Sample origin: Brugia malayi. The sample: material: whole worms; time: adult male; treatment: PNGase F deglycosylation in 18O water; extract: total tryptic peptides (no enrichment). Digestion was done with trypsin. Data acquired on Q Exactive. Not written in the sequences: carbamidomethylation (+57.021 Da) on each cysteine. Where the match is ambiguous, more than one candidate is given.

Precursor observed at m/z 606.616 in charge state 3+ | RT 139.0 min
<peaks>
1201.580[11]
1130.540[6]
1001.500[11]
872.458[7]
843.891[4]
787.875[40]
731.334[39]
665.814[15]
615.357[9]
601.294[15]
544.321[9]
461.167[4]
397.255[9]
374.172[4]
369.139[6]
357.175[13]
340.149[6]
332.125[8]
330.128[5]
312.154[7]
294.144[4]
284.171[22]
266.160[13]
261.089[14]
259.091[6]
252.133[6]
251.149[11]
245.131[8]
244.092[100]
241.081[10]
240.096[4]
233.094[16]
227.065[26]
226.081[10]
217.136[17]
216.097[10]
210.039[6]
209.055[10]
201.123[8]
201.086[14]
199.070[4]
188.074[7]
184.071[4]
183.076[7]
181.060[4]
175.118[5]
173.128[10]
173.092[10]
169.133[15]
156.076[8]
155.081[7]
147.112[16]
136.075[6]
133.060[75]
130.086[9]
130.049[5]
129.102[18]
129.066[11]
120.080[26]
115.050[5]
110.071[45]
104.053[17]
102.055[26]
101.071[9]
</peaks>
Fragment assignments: y1 (147.11), y2 (284.17), y3 (397.26), y4 (544.32), y5 (615.36), y7 (872.46), y8 (1001.50), y9 (1130.54), y10 (1201.58), y10++ (601.29), y11++ (665.81), y12++ (731.33), y13++ (787.88), b2 (244.09), b3 (357.18), y1-H2O (129.10), y1-NH3 (130.09), y2-H2O (266.16), b2-H2O (226.08), b2-NH3 (227.07), b3-NH3 (340.15), a2 (216.10), internal EA-CO (173.09), internal EA-H2O (183.08), internal EA (201.09), internal IM-CO (217.14), internal ME-CO (233.09), internal EE-H2O (241.08), internal IM (245.13), internal LH (251.15), internal EE (259.09), internal ME (261.09), internal EAE (330.13), internal MEA (332.13), internal IME (374.17), internal MEAE (461.17), Q immonium (101.07), E immonium (102.06), M immonium (104.05), H immonium (110.07), F immonium (120.08)
Plausible peptides:
- DQIMEAEEEQAFLHK - near certain, 99%
Modifications: none
Elemental formula: C78H120N20O28S
Bonds covered: 12 of 14
Protein: Dynein light intermediate chain (bma-dli-1, A0A1U7F3S8)
Location: 343-357
Observed mass: 1816.826 Da
Stretches of unproven order: D1-Q2, E9-Q10